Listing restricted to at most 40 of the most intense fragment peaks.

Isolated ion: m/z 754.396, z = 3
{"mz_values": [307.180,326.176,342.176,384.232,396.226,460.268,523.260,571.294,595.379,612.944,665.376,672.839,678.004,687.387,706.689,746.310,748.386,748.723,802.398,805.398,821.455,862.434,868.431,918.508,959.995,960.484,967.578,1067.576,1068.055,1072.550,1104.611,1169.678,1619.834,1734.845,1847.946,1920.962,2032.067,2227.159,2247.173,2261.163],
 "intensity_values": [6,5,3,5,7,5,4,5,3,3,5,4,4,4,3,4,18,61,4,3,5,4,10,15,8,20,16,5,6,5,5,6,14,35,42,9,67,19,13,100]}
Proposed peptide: QTLALDDMLRDAPGVYAQRK [90%]
Formula: C97H161N29O31S; Matched intensity: 62%; Protein match: TonB dependent receptor (CCNA_03615, A0A0H3CDK2); Location: 78-97
Labelled peaks: 665.376 is y(5), 918.508 is y(8) +PGV, 687.387 is y(12)^2, 1619.834 is y(14) +DM, 1847.946 is y(16) +LD, 959.995 is y(17)^2 +A, 2032.067 is y(18) +L, 326.176 is b(3)-NH3, 396.226 is b(4)-H2O, 748.386 is parent-H2O^3, 748.723 is parent-NH3^3, 2261.163 is parent

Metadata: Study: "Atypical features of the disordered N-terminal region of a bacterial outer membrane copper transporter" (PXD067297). organism=Caulobacter vibrioides NA1000. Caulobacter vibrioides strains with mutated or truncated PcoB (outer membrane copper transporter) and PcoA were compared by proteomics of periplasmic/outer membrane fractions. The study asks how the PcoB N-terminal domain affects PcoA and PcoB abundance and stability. Experimental condition: strain: NA1000; medium: PYE. The proteins underwent trypsin digestion. Instrument: timsTOF Pro.